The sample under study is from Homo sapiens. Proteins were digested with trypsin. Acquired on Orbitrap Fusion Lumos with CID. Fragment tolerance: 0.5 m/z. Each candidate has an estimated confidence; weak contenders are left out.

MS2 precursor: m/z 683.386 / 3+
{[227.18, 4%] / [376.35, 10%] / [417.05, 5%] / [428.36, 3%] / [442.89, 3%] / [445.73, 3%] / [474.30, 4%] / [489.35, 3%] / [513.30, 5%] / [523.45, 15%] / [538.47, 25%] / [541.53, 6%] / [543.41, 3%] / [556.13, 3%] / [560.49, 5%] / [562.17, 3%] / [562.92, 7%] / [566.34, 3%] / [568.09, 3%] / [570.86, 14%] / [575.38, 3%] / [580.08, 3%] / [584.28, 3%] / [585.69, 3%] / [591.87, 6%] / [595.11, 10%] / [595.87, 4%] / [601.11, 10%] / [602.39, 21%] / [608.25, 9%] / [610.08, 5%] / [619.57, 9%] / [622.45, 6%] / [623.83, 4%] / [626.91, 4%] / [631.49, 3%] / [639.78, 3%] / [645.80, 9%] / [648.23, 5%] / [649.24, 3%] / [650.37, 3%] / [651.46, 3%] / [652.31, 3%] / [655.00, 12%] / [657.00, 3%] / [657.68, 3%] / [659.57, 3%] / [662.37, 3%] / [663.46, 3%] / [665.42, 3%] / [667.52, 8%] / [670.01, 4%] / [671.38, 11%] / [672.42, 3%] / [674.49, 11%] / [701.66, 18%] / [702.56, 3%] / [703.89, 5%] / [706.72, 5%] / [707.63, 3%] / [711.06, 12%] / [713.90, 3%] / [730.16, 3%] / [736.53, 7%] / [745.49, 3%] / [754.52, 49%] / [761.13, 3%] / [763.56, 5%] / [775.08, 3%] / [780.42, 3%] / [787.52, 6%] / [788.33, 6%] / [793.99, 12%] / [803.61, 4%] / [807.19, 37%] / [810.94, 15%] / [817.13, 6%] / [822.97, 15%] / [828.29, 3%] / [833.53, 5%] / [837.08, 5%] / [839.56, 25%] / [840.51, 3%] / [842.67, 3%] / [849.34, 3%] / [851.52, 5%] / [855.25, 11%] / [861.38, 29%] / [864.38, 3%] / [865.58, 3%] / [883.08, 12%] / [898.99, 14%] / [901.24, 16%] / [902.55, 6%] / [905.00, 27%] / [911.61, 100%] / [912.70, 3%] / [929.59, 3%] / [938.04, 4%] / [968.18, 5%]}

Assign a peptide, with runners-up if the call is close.
#1 ILGSGISSSSVLHGMVFK[+229.1629], probability 0.99

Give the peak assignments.
b2: 227.18
y1: 376.35
b5: 428.36
y2: 523.45
y16+++: 608.25
y3: 622.45
y17+++: 645.80
y11++: 711.06
y12++: 754.52
y13++: 810.94
y14++: 839.56
y15++: 883.08
y16++: 911.61

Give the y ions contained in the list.
y1, y2, y3, y11, y12, y13, y14, y15, y16 and y17.

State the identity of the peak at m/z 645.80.
m/z 645.80 corresponds to y17+++, i.e. the last 17 residues (LGSGISSSSVLHGMVFK), charge 3+.

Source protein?
T-complex protein 1 subunit theta (CCT8, P50990), residues 207 to 224.

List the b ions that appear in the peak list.
b2 and b5.